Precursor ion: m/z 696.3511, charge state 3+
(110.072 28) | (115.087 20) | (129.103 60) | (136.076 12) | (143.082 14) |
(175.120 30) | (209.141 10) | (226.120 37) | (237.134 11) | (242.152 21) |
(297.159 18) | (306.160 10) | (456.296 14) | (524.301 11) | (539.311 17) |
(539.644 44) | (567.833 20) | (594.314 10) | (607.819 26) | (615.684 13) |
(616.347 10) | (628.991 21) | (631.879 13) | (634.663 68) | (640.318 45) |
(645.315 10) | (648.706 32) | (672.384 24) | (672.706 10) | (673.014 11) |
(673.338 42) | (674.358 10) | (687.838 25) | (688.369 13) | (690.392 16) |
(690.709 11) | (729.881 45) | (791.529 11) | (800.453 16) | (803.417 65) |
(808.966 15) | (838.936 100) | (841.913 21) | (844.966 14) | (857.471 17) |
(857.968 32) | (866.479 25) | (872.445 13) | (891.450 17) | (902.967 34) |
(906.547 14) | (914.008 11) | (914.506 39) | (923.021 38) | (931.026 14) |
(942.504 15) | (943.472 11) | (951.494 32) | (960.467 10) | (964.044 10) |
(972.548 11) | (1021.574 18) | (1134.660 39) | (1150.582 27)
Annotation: immonium H = 110.072, y1 = 175.120, b3 = 306.160, y16³⁺ = 640.318, y5 = 645.315, y14²⁺ = 841.913, y7 = 872.445, y15²⁺ = 891.450
Peptide call: APHVDIWTGTHNLHDFAR - 0.90
Mods: none | Elemental formula: C94H135N29O26 | Error: +8.7 ppm | Intensity explained: 12% | Cleavages seen: 6 of 17 | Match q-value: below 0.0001 | Precursor neutral mass: 2086.031 Da | Stretches of unproven order: A1-P2, D5-H11, N12-L13, H14-A17

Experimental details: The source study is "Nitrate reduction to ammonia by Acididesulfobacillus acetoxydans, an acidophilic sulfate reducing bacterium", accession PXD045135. This one is from Acididesulfobacillus acetoxydans. Recorded for this sample: strain: DSM 29876; material: cells; medium: anoxic basal medium with glycerol and yeast extract; time: mid-exponential phase; treatment: sulfate as electron acceptor (20 mM sulfate). Proteins were cut into peptides with trypsin. Fragmentation by HCD; spectra measured on Orbitrap Exploris 480.